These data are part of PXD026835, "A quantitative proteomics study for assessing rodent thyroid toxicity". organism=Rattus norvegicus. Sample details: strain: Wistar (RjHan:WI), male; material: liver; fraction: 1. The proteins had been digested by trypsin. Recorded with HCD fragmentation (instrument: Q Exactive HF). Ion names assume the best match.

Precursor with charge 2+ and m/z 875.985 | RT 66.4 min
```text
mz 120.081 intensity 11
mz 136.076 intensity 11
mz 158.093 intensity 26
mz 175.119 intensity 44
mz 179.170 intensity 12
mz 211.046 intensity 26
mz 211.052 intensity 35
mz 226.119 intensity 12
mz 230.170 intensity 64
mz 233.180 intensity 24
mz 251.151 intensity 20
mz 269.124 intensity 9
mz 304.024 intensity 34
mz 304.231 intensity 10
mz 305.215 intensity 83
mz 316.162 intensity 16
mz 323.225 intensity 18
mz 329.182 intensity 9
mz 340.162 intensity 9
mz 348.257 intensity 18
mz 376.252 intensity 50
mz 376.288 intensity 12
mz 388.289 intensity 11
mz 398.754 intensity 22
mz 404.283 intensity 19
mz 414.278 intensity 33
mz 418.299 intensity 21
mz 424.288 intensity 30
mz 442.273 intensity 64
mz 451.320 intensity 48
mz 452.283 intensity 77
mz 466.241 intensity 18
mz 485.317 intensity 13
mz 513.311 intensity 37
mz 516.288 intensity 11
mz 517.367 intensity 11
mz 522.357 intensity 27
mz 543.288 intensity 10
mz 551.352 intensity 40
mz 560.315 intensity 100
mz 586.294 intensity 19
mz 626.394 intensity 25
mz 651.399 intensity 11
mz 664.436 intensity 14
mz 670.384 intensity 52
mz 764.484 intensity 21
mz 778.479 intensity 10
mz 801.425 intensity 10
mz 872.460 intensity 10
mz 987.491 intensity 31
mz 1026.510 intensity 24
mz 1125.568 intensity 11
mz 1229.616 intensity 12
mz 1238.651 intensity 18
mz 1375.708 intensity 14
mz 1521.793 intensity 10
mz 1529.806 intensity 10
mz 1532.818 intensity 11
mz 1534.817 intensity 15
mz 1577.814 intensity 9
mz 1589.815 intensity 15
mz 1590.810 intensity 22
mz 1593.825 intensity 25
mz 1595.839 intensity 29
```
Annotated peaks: {"y1": 451.320, "y2": 522.357, "y3": 651.399, "y4": 764.484, "b1": 442.273, "b3": 670.384, "b4": 801.425, "b5": 872.460, "b6": 987.491, "b8": 1229.616, "a1": 414.278, "tag ion": 305.215}
Likeliest peptide: [TMTpro]-HLDMADLEAK[TMTpro]
Posterior probability: 98%
Close rivals: -
Elemental formula: C64[13C]14H129N15[15N]4O23S | Share of listed intensity explained: 26% | Cleavages seen: 8 of 9 | Protein match: Glycine C-acetyltransferase (Gcat, A0A0G2K2Q2) | Protein positions: 175-184 | Protein's organism: Rattus norvegicus